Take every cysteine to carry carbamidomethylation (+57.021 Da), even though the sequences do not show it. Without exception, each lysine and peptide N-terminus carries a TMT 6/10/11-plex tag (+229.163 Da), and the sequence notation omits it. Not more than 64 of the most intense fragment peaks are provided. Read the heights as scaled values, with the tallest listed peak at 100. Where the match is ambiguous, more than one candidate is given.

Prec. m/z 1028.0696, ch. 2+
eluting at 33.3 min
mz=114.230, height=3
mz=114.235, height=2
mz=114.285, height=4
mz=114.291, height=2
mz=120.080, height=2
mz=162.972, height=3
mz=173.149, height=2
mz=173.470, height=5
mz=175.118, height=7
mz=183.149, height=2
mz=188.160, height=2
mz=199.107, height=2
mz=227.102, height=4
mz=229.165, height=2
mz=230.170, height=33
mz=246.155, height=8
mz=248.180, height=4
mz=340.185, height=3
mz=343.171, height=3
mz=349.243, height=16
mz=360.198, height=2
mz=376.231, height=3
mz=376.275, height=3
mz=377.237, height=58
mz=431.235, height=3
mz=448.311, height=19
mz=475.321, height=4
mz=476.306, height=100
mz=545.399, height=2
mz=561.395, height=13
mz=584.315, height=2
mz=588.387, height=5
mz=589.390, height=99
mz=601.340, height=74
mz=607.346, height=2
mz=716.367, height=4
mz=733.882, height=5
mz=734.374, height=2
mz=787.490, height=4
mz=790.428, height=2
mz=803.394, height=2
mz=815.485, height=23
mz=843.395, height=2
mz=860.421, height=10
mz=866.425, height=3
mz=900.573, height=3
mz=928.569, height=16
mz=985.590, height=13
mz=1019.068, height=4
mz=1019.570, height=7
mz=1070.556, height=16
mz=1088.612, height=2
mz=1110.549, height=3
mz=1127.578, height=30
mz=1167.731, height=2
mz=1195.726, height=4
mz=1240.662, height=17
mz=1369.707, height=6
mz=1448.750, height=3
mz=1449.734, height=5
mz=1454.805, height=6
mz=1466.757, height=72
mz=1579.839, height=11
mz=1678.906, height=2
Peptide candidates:
* FVLPELGPIGSN[Deamidated]GLANAR: confident, 99%
Modifications: deamidation on N12
Calculated monoisotopic mass: 2054.1363 Da
Error: -5.7 ppm
Matched intensity: 93%
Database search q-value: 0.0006
Protein's organism: Chaetomium thermophilum
Precursor neutral mass: 2054.125 Da
Fragment assignments:
imm(F)	120.080
y1	175.118
internal-PE-CO	199.107
internal-PE	227.102
intact tag	230.170
y2	246.155
internal-LPE	340.185
y3-NH3	343.171
a1	349.243
y3	360.198
b1	377.237
y4	431.235
a2	448.311
b2	476.306
a3	561.395
y6-NH3	584.315
b3	589.390
y6	601.340
internal-PELGPI	607.346
y7	716.367
y15 2+	733.882
a5	787.490
y16 2+	790.428
y8	803.394
b5	815.485
y9-NH3	843.395
y9	860.421
a6	900.573
b6	928.569
b7	985.590
p-H2O 2+	1019.068
p-H2O 2+ M+1	1019.570
y11	1070.556
y12-NH3	1110.549
y12	1127.578
a9	1167.731
b9	1195.726
y13	1240.662
y14	1369.707
y15-H2O	1448.750
y15-NH3	1449.734
b12	1454.805
y15	1466.757
y16	1579.839
y17	1678.906

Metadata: This one is from Thermochaetoides thermophila. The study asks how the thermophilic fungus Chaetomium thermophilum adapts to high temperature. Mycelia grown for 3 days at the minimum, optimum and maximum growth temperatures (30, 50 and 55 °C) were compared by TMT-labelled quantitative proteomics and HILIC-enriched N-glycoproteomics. Conditions of this sample: strain: CGMCC 3.17990; material: mycelium; medium: CCM medium; time: 3 days growth; temperature: 30, 50 and 55 °C mixed in one TMT set; fraction: 14. Protease for the digest: trypsin. Mass spectrometer: Q Exactive Plus. Fragmentation method: HCD.